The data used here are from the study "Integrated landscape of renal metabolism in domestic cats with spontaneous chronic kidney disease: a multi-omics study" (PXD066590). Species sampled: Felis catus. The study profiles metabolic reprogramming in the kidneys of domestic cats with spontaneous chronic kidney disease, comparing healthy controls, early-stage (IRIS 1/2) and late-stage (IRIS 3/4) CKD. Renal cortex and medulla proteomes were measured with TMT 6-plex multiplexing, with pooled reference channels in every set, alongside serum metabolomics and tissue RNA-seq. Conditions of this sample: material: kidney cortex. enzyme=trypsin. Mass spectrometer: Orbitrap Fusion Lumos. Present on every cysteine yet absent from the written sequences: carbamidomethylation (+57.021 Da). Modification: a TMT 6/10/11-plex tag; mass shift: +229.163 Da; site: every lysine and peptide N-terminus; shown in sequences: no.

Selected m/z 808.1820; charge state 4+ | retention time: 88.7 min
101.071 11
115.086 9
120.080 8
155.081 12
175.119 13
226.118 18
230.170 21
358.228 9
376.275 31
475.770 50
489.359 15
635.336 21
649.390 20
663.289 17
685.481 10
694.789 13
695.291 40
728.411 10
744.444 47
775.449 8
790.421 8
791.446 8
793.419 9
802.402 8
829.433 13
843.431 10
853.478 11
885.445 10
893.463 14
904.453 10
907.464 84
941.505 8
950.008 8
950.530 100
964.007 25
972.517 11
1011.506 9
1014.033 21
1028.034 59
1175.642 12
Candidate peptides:
1. ELQQAQTSRPESTQIQPQPGFCIK [90%]
Modifications: only the fixed ones; Elemental formula: C134[13C]8H231N37[15N]2O44S; Mass error: +0.7 ppm; Bonds covered: 10 of 23; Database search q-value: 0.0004; Protein: PIH1 domain-containing protein 1 (PIH1D1, A0ABI7ZBH7); Location: 34-57; Species: Felis catus; Observed mass: 3228.699 Da; Residues whose order the peaks leave open: E1-Q4, A5-T13, P17-Q18, G20-F21
Peak assignments:
- 376.275: y1 +K
- 489.359: y2 +I
- 649.390: y3 +C
- 853.478: y5 +GF
- 950.530: y6 +P
- 475.770: y6++
- 1175.642: y8 +PQ
- 728.411: b4
- 843.431: b13++
- 907.464: b14++ +Q
- 964.007: b15++ +I
- 1028.034: b16++ +Q
- 155.081: PG internal
- 226.118: QP internal
- 101.071: Imm-Q
- 120.080: Imm-F
- 230.170: cleaved tag